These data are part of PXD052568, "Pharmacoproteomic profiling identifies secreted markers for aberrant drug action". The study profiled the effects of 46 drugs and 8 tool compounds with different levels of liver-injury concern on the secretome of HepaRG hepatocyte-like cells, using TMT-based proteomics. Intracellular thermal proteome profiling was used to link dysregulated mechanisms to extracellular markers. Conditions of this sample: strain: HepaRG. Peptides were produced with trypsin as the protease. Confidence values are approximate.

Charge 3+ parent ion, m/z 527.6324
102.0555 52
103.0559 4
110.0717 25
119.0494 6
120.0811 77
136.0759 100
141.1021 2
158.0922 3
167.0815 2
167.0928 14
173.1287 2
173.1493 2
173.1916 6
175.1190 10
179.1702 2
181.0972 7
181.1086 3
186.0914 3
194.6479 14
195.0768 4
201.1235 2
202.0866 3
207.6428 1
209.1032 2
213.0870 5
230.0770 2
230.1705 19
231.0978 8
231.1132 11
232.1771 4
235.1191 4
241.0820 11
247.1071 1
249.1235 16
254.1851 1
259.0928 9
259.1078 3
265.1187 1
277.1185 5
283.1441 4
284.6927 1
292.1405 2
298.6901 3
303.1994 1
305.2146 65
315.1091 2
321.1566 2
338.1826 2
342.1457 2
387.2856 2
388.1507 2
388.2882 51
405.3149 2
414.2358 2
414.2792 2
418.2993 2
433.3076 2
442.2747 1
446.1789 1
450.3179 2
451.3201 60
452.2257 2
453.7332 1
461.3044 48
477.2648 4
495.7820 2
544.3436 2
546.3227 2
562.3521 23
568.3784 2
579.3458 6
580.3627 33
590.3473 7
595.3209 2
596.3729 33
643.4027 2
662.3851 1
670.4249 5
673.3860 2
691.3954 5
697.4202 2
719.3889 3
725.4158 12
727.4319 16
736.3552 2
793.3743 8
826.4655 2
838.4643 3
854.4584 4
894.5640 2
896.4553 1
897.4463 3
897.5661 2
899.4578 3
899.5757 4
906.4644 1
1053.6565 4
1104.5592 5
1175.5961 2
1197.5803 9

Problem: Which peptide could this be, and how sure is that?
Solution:
- YK(tmtpro)EEFEK(tmtpro) (confidence 95%)

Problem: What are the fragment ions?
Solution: 136.08 -> imm. Y | 120.08 -> imm. F | 305.21 -> tag ion | 451.32 -> y1 | 102.06 -> imm. E | 596.37 -> b2 | 580.36 -> y2 | 562.35 -> y2-H2O | 727.43 -> y3 | 249.12 -> int(EF-CO) | 725.42 -> b3 | 241.08 -> int(EE-H2O) | 259.09 -> int(EE) | 231.10 -> int(EE-CO) | 579.35 -> b2-NH3 | 691.40 -> int(K(tmtpro)EE) | 277.12 -> int(EF) | 854.46 -> b4 | 838.46 -> y4-H2O | 298.69 -> b2++ | 259.11 -> int(EF-H2O) | 697.42 -> a3 | 433.31 -> y1-H2O | 826.47 -> a4 | 568.38 -> a2 | 673.39 -> int(K(tmtpro)EE-H2O)

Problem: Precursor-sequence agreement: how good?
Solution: The m/z calculates to 527.6320, so the error is +0.7 ppm.

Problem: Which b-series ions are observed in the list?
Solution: b2, b3 and b4.